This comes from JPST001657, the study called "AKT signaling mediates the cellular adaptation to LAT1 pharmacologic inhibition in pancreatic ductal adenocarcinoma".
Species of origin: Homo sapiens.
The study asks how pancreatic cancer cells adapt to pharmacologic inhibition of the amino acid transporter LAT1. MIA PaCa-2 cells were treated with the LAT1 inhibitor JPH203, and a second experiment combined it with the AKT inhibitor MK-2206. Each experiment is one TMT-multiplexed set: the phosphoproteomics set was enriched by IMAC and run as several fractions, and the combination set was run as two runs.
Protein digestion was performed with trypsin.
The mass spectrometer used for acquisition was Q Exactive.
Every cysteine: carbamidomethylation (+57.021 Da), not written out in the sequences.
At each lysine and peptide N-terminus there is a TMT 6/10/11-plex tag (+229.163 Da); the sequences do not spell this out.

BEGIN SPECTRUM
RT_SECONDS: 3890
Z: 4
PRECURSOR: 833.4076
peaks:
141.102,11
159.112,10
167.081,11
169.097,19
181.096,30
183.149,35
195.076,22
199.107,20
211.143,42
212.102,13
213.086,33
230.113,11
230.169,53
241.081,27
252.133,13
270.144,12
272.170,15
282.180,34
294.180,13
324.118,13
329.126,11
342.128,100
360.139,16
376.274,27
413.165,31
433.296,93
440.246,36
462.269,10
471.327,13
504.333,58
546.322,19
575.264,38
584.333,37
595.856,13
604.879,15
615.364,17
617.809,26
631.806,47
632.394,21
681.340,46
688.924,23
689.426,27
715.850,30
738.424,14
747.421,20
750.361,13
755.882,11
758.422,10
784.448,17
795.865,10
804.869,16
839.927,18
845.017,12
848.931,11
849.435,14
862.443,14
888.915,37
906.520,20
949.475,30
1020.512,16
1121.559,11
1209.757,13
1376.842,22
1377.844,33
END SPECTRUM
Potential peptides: {"ERS(+79.97)PQQNIVSCVSVSTQTASDDQAGK": "firm"}
Mods: phosphorylation on S3
Elemental formula: C127[13C]8H227N38[15N]2O53PS
Mass error: +1.5 ppm
Intensity explained: 42%
Bonds covered: 13 of 25
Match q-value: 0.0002
Source protein: Histone-lysine N-methyltransferase 2C (KMT2C, Q8NEZ4)
Protein's organism: Homo sapiens
Explained peaks: 376.274 is y1 | 433.296 is y2 | 504.333 is y3 | 632.394 is y4 | 747.421 is y5 | 862.443 is y6 | 949.475 is y7 | 1020.512 is y8 | 1121.559 is y9 | 575.264 is b7^2 | 631.806 is b8^2 | 681.340 is b9^2 | 804.869 is b11^2 | 615.364 is y4-NH3 | 584.333 is b3-H3PO4 | 715.850 is b10-H2O^2 | 755.882 is b11-H3PO4^2 | 795.865 is b11-H2O^2 | 848.931 is b13-H3PO4^2 | 888.915 is b13-H2O^2 | 230.169 is tag ion | 849.435 is b13-H3PO4^2 M+1